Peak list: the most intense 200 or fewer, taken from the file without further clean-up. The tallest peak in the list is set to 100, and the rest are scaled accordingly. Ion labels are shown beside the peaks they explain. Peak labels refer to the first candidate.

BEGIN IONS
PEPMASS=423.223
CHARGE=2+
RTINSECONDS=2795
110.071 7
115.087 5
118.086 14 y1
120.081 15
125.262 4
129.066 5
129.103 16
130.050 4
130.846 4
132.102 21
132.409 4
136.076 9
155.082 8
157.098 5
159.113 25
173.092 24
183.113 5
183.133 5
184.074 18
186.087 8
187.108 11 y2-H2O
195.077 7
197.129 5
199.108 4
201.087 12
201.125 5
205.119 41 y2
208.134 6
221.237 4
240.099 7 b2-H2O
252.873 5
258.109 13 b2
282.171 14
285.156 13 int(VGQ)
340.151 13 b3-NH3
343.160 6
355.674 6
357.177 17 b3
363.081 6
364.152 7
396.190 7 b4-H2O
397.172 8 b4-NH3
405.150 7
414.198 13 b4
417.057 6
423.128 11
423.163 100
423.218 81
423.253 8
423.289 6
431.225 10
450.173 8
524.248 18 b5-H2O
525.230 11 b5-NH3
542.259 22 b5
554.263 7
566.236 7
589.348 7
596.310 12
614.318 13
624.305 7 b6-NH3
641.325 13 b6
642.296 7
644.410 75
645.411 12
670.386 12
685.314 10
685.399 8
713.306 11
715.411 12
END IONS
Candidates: {"QEVGQVSV": "almost certain"}
Mods: none; Monoisotopic mass: 844.4290 Da; Bond coverage: 6 of 7; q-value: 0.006; Protein: Integrin alpha-V (ITGAV, P06756); Location: 340-347; Neutral mass: 844.431 Da; Residues whose order the peaks leave open: Q1-E2

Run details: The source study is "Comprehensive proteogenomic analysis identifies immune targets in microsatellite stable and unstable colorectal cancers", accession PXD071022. Sample origin: Homo sapiens. Experimental condition: material: primary tumor tissue (large intestine); clinical group: colorectal adenocarcinoma; extract: HLA class I peptides (W6/32 immunoprecipitation). Enzyme: none (no digestion step). Spectrometer: Orbitrap Ascend.